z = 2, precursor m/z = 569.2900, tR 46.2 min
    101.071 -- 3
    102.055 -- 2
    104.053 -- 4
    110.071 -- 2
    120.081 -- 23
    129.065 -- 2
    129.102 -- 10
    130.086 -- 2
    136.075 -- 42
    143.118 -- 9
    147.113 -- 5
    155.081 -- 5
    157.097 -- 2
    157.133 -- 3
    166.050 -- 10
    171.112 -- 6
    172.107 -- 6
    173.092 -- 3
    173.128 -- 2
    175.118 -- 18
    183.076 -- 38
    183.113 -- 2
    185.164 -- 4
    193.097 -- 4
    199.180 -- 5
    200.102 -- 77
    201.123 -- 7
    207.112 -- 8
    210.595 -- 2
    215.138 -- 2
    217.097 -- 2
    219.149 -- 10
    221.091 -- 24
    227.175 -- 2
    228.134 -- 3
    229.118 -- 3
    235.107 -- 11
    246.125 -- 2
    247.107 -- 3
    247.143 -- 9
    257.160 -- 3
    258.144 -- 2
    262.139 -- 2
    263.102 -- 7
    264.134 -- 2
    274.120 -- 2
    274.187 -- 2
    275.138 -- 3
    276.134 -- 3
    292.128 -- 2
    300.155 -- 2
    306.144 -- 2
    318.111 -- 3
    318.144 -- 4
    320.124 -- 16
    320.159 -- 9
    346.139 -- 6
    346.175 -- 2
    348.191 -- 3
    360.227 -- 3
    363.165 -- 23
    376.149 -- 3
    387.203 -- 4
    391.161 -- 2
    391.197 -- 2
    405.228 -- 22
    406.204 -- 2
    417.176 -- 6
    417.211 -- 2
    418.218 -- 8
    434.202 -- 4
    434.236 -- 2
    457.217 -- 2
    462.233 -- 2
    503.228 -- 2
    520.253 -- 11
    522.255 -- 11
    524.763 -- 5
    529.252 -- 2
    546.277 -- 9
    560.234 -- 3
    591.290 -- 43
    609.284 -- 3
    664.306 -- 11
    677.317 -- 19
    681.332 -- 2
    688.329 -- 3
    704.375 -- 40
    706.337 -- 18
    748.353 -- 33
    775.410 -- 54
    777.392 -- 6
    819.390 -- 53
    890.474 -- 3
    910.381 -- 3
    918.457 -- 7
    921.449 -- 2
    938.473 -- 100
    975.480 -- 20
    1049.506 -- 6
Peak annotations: 101.071 [imm(Q)], 104.053 [imm(M)], 136.075 [imm(Y)], 172.107 [a2], 175.118 [y1], 183.076 [b2-NH3], 200.102 [b2], 207.112 [int YA-CO], 235.107 [int YA], 257.160 [y2-NH3], 264.134 [int QY-CO], 274.187 [y2], 292.128 [int QY], 300.155 [int IAD], 318.111 [int ADM], 346.139 [b3-NH3], 348.191 [int YAI], 363.165 [b3], 405.228 [y3], 406.204 [a4], 417.176 [b4-NH3], 434.202 [b4], 503.228 [y4-NH3], 520.253 [y4], 524.763 [y9-H2O++], 591.290 [y5], 704.375 [y6], 775.410 [y7], 921.449 [y8-NH3], 938.473 [y8], 1049.506 [y9-NH3]
Putative peptide: AQYAIADMVR
How sure: high, 99%
PTMs: none | Molecular formula: C49H80N14O15S | Theoretical neutral mass: 1136.5648 Da | Precursor error: +0.5 ppm | Matched intensity: 55% | Bond coverage: 8 of 9 | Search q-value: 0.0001
Likely also present: YGVAAMQGWR/2 at m/z 569.78, with 221.091 [b2], 320.159 [b3], 391.197 [b4], 418.218 [y3], 462.233 [b5], 546.277 [y4], 677.317 [y5], 748.353 [y6], 819.390 [y7], 918.457 [y8], 975.480 [y9]

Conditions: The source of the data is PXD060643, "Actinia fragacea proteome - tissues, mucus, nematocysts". Source species: Actinia fragacea. Conditions of this sample: material: nematocysts; extract: SDT buffer protein extract, trypsin digest. Protease used: trypsin. The data come from Q Exactive HF.